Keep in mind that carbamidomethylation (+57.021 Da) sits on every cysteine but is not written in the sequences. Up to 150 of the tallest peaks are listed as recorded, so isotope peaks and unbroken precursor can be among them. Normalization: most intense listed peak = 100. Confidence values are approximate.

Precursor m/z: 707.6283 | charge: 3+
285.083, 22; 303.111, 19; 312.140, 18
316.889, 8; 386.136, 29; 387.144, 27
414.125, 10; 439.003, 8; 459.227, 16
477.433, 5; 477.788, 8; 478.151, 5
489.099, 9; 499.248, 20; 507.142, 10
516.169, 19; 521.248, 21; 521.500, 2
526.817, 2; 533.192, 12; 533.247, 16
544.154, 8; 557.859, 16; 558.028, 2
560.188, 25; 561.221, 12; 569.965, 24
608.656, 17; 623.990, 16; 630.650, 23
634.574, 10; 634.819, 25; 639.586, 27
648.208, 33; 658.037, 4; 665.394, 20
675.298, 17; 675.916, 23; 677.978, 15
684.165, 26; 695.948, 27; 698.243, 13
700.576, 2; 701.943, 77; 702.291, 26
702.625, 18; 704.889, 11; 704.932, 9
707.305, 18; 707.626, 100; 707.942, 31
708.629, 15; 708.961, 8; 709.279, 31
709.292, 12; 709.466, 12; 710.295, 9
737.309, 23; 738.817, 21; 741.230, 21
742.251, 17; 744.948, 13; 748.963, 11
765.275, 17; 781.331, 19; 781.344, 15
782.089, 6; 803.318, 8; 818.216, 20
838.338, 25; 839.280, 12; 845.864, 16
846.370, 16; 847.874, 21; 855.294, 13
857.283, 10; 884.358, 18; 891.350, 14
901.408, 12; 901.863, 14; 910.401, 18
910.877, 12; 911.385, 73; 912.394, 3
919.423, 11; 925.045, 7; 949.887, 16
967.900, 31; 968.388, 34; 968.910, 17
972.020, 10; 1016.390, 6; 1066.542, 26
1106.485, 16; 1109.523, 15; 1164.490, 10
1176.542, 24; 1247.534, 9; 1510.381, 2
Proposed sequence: WDEEAQDAAGEEEKEQEK
Confidence: 0.90
Runners-up: nothing close
PTMs: none; Matched intensity: 25%; Cleavages seen: 8 of 17
Peak identities: 707.626 (precursor+++) | 701.943 (precursor-NH3+++) | 967.900 (y(17)++) | 560.188 (b(4)) | 1176.542 (y(10)) | 737.309 (y(13)-NH3++) | 910.401 (y(16)++) | 742.251 (b(6)-NH3) | 533.247 (y(4)) | 846.370 (y(15)++ iso1) | 845.864 (y(15)++) | 781.344 (y(14)++) | 901.863 (y(16)-NH3++) | 901.408 (y(7)-H2O) | 919.423 (y(7)) | 857.283 (b(7)-NH3) | 1016.390 (b(9))

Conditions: Experimental condition: organism: Macaca fascicularis; material: sperm. Cleaved with trypsin. MS used: timsTOF Pro.